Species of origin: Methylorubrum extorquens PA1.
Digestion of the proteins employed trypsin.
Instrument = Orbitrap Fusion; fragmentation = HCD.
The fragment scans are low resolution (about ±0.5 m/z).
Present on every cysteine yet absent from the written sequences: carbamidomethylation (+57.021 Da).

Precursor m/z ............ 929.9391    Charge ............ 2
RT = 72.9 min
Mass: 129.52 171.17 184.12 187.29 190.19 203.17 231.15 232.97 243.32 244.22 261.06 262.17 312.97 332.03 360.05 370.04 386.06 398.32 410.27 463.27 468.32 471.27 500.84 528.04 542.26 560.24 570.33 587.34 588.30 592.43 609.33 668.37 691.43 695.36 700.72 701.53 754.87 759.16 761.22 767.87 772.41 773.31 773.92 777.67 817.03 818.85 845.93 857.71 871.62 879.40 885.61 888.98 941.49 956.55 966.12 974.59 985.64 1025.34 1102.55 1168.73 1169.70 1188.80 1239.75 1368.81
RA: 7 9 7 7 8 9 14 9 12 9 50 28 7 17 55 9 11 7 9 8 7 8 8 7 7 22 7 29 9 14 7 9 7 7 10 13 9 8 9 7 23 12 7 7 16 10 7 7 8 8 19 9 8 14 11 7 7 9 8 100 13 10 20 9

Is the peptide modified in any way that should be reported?
Negative.

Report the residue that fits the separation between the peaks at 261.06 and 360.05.
The gap equals 98.99 and corresponds to valine (V), which has a residue mass of 99.07.

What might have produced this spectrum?
  MEVMEAPDALANPIDSR	firm, 99%

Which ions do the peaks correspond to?
587.34 [y5+]; 701.53 [y6+ +N]; 772.41 [y7+ +A]; 885.61 [y8+ +L]; 956.55 [y9+ +A]; 1168.73 [y11+ +PD]; 1239.75 [y12+ +A]; 1368.81 [y13+ +E]; 261.06 [b2+ +ME]; 360.05 [b3+ +V]; 691.43 [b6+ +MEA]; 974.59 [b9+ +PDA]; 570.33 [y5-NH3+]; 232.97 [a2+]; 332.03 [a3+]; 463.27 [a4+]; 588.30 [y5+ iso1]; 773.31 [y7+ iso1]; 1169.70 [y11+ iso1]

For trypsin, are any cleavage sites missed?
Count: 0.